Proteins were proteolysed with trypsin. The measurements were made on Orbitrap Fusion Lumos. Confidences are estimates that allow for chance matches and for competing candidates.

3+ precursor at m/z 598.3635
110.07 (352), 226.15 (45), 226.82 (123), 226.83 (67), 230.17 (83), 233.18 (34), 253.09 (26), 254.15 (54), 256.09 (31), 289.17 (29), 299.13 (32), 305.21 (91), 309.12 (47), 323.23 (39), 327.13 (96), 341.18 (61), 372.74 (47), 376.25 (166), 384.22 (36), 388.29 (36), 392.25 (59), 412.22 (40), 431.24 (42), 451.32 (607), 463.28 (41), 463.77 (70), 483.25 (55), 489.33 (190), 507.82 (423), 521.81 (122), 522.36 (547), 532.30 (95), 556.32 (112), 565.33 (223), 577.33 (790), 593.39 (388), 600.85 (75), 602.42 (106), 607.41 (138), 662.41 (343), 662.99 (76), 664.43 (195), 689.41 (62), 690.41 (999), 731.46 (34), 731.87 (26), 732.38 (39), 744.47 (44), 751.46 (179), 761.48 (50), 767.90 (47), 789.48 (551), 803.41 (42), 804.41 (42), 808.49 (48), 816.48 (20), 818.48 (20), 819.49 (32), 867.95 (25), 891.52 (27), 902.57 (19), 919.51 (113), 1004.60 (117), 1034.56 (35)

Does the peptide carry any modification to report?
Yes, this peptide carries a TMTpro tag on the N-terminus, dehydration on T8 and a TMTpro tag on K14.

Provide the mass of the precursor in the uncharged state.
1792.069 Da. Working: subtract the proton mass 1.00728 from the m/z, then multiply by 3.

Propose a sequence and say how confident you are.
[TMTpro]-SAGGIVLT[Dehydrated]GSAAAK[TMTpro]
Reliability: 90%

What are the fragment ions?
b5 690.41
b4 577.33
y1 451.32
b6 789.48
y2 522.36
y3 593.39
a5 662.41
y4 664.43
y5 751.46
y8 1004.60
tag ion 305.21
internal LT[Dehydrated]GS 341.18
b1 392.25
internal LT[Dehydrated]G 254.15
a6 761.48
y6 808.49
b2 463.28
internal T[Dehydrated]GSA 299.13
y7 891.52
b7 902.57

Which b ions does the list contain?
b1, b2, b4, b5, b6 and b7.